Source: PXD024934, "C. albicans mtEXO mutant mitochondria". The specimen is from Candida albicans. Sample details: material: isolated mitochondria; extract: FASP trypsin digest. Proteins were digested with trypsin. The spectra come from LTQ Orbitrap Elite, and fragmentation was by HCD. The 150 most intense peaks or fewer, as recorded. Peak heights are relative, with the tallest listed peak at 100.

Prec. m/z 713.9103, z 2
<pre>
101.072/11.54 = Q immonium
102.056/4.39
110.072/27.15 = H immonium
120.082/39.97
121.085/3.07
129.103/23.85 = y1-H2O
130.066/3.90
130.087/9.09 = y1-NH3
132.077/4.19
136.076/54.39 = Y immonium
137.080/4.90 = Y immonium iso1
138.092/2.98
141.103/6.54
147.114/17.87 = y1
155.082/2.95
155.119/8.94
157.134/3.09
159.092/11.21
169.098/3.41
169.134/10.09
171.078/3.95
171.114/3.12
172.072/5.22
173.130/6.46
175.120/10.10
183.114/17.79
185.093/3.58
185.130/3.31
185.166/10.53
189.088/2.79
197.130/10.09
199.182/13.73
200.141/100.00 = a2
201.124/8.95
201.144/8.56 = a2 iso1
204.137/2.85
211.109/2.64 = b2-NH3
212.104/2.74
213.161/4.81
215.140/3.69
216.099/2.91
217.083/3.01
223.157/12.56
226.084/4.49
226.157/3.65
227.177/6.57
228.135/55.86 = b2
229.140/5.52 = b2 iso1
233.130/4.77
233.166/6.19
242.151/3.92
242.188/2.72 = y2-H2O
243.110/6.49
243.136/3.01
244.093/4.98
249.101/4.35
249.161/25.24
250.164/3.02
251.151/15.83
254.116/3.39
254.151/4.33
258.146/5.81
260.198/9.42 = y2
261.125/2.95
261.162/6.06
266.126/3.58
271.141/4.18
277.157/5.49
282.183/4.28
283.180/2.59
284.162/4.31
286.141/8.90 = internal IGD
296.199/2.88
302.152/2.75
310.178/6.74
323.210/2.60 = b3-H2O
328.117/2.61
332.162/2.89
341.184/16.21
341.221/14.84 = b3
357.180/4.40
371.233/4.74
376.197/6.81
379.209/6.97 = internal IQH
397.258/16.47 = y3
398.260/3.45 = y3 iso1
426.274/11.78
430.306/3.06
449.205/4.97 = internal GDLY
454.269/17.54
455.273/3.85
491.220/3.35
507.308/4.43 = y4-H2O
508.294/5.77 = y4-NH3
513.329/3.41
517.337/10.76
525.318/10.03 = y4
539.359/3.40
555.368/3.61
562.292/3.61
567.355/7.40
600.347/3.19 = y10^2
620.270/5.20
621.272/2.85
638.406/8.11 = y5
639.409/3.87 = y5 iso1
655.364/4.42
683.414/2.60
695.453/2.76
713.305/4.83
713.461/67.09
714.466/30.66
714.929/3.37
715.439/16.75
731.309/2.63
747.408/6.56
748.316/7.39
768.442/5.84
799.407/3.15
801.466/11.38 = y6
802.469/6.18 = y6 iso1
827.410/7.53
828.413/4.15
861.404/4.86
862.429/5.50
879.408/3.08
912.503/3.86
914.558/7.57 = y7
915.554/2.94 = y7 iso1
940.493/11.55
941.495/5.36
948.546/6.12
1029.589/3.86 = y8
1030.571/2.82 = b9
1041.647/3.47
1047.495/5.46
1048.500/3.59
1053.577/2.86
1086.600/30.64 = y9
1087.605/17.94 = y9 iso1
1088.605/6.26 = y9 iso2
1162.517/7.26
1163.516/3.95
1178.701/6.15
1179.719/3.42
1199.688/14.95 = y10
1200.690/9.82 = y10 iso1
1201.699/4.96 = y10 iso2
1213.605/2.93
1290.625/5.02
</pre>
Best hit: NLIGDLYIQHIK [firm, 99%]
PTMs: none
Theoretical neutral mass: 1425.7980 Da
Mass error: +5.6 ppm
Intensity explained: 42%
Backbone bonds with an ion: 10 of 11
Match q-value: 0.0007
Protein match: F1F0 ATP synthase subunit h (ATP14, A0A1D8PHL7)
Species: Candida albicans
Measured neutral mass: 1425.806 Da
Cleavage: one end was not made by the enzyme
Order not fixed by the main ion series: N1-L2